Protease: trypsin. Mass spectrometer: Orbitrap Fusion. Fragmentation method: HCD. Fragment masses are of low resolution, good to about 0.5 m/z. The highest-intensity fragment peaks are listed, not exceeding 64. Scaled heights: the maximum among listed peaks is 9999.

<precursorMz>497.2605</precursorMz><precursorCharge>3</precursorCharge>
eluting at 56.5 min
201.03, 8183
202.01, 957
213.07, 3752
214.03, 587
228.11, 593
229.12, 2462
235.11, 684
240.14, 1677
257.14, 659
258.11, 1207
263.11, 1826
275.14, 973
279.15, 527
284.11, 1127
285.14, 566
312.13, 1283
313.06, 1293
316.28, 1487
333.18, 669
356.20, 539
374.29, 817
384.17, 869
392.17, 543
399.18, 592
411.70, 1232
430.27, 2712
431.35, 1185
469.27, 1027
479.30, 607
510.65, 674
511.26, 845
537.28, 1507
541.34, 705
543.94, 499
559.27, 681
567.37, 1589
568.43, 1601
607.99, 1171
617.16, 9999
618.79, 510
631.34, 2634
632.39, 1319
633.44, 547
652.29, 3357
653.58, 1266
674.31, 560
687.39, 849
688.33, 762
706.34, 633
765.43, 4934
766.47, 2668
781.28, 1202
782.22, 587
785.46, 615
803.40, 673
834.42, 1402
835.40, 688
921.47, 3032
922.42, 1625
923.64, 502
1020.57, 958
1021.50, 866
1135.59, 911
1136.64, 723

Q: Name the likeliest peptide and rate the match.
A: GSIPDVSFKEPWK
Probability correct: 99%

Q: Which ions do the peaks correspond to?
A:
240.14: b3-H2O
258.11: b3
333.18: y2
411.70: y10+++
430.27: y3
511.26: y8++
559.27: y4
568.43: y9++
607.99: y10-H2O++
617.16: y10++
687.39: y5
785.46: b8-H2O
803.40: b8
834.42: y6
835.40: y6 isotope
921.47: y7
922.42: y7 isotope
1020.57: y8
1135.59: y9
1136.64: y9 isotope

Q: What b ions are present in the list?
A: b3 and b8.

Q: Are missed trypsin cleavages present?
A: 1: after K9.

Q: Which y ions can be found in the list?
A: y2, y3, y4, y5, y6, y7, y8, y9 and y10.